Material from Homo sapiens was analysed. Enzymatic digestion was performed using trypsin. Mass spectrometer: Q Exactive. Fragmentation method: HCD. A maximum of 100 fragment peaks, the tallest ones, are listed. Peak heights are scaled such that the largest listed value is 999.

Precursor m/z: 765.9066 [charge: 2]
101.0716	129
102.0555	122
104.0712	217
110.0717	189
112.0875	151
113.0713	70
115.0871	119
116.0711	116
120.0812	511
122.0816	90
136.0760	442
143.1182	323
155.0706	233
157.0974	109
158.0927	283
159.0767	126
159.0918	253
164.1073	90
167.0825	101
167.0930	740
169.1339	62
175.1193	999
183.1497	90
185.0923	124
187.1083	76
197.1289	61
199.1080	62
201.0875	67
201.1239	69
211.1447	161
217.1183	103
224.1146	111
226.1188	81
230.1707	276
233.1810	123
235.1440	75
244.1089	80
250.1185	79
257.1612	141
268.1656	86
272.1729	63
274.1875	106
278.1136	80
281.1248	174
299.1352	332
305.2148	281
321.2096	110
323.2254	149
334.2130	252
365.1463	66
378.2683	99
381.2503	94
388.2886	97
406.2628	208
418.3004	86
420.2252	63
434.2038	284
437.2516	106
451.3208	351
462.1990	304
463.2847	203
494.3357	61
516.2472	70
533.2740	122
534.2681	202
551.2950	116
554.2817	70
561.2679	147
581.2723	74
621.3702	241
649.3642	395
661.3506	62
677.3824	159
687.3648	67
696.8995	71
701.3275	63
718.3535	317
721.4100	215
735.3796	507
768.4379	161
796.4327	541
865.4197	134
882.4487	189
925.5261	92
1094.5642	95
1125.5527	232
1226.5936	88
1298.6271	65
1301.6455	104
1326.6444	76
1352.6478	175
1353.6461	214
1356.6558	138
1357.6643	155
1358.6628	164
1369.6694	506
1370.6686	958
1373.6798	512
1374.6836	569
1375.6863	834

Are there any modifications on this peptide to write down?
Yes, it bears a TMTpro tag on the N-terminus.

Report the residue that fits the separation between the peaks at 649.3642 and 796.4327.
The residue matching the gap of 147.0685 is phenylalanine (F), residue mass 147.0684.

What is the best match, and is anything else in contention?
[TMTpro]-TGWFPSNYVR
Reliability: 99%

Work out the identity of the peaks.
175.1193 [y1], 796.4327 [b4], 120.0812 [imm F], 735.3796 [y6], 136.0760 [imm Y], 649.3642 [b3], 299.1352 [int PSN], 718.3535 [y6-NH3], 462.1990 [int PSNY], 158.0927 [y1-NH3], 305.2148 [intact tag], 159.0918 [imm W], 621.3702 [a3], 1125.5527 [y9], 406.2628 [b1], 463.2847 [b2], 534.2681 [y4-NH3], 882.4487 [y7], 281.1248 [int PSN-H2O], 768.4379 [a4], 112.0875 [imm R-NH3], 561.2679 [int PSNYV], 257.1612 [y2-NH3], 865.4197 [y7-NH3], 551.2950 [y4], 437.2516 [y3], 274.1875 [y2], 378.2683 [a1], 1094.5642 [b7], 365.1463 [int SNY], 420.2252 [y3-NH3]

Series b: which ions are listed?
b1, b2, b3, b4 and b7.

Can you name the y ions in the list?
y1, y2, y3, y4, y6, y7 and y9.

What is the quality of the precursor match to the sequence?
Referenced to the computed m/z of 765.9049, the error is +2.3 ppm.